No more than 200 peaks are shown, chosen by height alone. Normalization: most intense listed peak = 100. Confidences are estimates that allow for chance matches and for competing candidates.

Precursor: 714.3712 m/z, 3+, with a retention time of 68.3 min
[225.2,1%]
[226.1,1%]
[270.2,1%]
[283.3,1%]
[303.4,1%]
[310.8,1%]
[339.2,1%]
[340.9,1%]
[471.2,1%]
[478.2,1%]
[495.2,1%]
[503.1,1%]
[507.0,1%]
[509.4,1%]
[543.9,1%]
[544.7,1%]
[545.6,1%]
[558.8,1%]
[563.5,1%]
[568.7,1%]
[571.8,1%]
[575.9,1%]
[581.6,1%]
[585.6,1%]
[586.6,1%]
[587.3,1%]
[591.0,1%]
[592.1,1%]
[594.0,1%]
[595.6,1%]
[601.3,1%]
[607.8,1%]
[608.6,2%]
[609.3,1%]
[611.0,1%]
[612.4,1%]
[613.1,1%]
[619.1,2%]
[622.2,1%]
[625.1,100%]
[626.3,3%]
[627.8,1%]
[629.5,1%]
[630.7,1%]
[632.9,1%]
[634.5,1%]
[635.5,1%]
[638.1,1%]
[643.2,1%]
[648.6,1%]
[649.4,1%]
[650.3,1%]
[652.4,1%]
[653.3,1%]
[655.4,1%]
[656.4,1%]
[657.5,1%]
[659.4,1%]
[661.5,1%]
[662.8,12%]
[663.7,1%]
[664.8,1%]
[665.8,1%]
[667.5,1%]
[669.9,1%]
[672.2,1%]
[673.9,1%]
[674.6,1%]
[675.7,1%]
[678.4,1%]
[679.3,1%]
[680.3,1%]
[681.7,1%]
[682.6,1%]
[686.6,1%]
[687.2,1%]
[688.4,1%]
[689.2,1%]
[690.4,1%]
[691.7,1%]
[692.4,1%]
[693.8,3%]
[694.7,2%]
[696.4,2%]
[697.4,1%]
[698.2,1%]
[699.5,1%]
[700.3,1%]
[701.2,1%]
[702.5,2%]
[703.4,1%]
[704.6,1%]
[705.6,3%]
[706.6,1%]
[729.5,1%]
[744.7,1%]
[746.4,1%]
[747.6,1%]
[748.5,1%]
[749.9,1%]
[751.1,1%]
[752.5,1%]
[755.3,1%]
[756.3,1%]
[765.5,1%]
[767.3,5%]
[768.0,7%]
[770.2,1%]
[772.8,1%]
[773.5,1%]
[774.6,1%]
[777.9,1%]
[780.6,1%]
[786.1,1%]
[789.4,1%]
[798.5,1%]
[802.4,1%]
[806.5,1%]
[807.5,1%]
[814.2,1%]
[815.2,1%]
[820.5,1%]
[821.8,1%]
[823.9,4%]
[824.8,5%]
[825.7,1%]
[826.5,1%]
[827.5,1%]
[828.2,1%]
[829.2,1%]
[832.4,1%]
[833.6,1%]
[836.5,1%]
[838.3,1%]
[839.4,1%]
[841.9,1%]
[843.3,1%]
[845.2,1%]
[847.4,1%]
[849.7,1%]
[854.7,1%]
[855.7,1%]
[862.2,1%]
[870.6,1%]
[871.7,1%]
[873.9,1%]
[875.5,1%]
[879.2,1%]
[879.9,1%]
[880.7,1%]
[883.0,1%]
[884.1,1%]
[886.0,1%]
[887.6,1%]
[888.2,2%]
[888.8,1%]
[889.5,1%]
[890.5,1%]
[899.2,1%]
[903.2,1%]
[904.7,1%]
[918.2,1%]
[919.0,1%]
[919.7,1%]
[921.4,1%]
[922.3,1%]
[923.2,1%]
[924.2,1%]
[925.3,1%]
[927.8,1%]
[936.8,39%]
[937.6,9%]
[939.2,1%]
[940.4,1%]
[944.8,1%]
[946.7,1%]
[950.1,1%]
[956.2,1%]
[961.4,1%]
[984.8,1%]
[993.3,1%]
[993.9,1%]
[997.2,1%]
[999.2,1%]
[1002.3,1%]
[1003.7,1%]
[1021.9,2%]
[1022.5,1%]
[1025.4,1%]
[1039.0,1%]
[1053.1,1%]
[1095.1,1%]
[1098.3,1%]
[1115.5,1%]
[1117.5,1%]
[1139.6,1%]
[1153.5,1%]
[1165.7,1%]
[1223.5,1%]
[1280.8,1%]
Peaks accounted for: 693.8 y11^2, 767.3 y12^2 +F, 823.9 y13^2 +I, 888.2 y14^2 +Q, 936.8 y15^2 +P, 625.1 y15^3, 662.8 y16^3 +L
Best hit: VGLPQIFYPETTDVYDRK
How sure: 0.90
Chemical formula: C99H149N23O30
Cleavages seen: 6 of 17
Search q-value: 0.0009
Measured neutral mass: 2140.092 Da

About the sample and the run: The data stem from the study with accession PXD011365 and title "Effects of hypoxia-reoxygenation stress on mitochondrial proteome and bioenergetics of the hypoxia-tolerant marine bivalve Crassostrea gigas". Source species: Magallana gigas. Experimental condition: material: gill mitochondria. Enzyme used for proteolysis: trypsin. Fragmentation type: CID. Expect fragment mass errors of up to 0.5 m/z.